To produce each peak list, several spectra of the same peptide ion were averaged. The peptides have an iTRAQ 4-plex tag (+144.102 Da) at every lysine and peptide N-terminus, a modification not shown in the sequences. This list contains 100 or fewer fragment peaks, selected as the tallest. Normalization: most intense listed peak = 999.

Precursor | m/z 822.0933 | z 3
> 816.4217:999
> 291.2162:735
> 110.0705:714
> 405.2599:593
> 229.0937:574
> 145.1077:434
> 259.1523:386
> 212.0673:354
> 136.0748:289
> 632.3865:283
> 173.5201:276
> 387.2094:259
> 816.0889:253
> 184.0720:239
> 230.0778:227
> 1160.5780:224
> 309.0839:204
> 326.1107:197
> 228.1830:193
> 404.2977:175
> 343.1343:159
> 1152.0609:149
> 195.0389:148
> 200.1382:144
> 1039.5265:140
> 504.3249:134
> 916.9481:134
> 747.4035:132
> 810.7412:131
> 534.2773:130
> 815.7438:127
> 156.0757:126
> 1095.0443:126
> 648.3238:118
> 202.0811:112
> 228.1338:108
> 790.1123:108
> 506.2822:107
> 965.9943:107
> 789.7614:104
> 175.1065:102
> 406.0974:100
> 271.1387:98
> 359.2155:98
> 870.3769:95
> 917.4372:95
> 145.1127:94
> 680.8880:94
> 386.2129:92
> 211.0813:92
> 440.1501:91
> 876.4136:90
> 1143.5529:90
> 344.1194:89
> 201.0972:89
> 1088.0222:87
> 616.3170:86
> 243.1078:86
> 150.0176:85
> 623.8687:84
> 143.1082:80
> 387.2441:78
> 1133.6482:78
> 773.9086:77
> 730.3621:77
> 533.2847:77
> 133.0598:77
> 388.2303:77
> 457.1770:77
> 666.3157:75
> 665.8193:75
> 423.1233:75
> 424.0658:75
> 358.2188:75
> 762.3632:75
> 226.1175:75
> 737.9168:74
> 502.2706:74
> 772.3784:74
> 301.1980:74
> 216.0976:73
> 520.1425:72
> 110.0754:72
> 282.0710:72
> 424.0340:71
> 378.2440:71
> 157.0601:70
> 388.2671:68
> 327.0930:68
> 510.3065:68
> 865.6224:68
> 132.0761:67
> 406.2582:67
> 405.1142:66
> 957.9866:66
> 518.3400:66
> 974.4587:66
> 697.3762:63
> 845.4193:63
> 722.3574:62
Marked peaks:
291.2162 → y1 +K
405.2599 → y2 +N
518.3400 → y3 +I
632.3865 → y4 +N
747.4035 → y5 +D
510.3065 → y6++ +K
1133.6482 → y7 +N
623.8687 → y8++ +L
680.8880 → y9++ +N
737.9168 → y10++ +N
965.9943 → y14++
1039.5265 → y15++ +F
259.1523 → b1 +N
387.2094 → b2 +Q
534.2773 → b3 +F
648.3238 → b4 +N
762.3632 → b5 +N
876.4136 → b6 +N
916.9481 → b13++
387.2441 → y2-H2O
388.2303 → y2-NH3
1095.0443 → y16-NH3++
359.2155 → a2
506.2822 → a3
816.0889 → precursor-H2O+++
816.4217 → precursor-NH3+++
343.1343 → internal-NNN
457.1770 → internal-NNNN
502.2706 → internal-NKD
616.3170 → internal-NKDN
145.1077 → cleaved tag
406.2582 → y2 13C
917.4372 → b13++ 13C
Ranked matches:
1. NQFNNNNNNLNKDNINK [0.99]
Molecular formula: C94[13C]9H166N33[15N]3O34; Share of listed intensity explained: 43%; Backbone bonds with an ion: 16 of 16

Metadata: Sample species: Plasmodium falciparum. For these spectra the fragmentation method was HCD.